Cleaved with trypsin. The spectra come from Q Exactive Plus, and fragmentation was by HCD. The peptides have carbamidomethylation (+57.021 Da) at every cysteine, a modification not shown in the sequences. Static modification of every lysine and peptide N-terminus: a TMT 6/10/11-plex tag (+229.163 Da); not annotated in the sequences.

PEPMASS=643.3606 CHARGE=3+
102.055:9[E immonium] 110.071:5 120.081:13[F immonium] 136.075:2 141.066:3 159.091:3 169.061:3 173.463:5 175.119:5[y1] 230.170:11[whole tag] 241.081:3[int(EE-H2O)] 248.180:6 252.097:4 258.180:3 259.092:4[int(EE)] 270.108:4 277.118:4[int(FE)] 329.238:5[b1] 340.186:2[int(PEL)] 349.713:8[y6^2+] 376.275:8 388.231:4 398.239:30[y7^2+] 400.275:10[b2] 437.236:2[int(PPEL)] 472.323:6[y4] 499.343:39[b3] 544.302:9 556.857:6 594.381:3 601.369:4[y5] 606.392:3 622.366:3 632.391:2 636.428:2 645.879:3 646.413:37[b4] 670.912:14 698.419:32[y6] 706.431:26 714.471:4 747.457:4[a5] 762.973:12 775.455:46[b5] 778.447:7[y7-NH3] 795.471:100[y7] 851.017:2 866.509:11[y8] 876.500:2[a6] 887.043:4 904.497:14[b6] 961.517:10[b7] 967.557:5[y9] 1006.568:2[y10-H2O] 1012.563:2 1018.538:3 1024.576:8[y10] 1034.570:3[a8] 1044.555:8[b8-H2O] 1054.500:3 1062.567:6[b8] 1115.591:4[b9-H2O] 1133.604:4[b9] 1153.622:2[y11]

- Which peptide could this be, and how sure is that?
  #1 VAVFEEGTAPPELLAR | 99%

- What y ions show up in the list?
  y1, y4, y5, y6, y7, y8, y9, y10 and y11.